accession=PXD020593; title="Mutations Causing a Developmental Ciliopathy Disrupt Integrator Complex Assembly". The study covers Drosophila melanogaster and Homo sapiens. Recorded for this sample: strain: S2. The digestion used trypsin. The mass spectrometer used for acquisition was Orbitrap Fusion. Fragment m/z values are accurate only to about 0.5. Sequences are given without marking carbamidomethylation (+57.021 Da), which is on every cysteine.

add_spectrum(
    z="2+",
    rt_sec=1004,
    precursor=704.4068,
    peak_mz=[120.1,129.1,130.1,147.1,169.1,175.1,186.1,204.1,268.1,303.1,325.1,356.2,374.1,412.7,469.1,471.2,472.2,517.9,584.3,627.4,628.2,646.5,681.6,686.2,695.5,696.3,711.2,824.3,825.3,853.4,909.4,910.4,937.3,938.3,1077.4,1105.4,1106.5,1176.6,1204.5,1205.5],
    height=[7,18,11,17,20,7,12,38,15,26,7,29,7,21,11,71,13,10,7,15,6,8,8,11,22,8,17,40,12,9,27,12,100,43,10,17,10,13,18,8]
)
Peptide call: RASGGPNALLPAVGK
Match confidence: 99%
Could also be: nothing close
Modifications: none | Formula: C61H106N20O18 | Monoisotopic mass: 1406.7994 Da | Error: -0.2 ppm | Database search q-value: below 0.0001 | Protein match: Heat shock protein 27 (Hsp27, P02518) | Position in protein: 73-87 | Order not shown by the fragments: R1-A8
What each peak is: 129.1 = a1 or y1-H2O; 147.1 = y1; 186.1 = y2-H2O; 204.1 = y2; 303.1 = y3; 356.2 = y4-H2O or b8^2; 374.1 = y4; 412.7 = b9^2; 471.2 = y5; 472.2 = y5 13C; 517.9 = b11^2; 584.3 = y6; 695.5 = precursor-H2O^2; 711.2 = b8; 824.3 = b9; 825.3 = b9 13C; 909.4 = a10; 937.3 = b10; 938.3 = b10 13C; 1105.4 = b12; 1106.5 = b12 13C; 1176.6 = a13; 1204.5 = b13; 1205.5 = b13 13C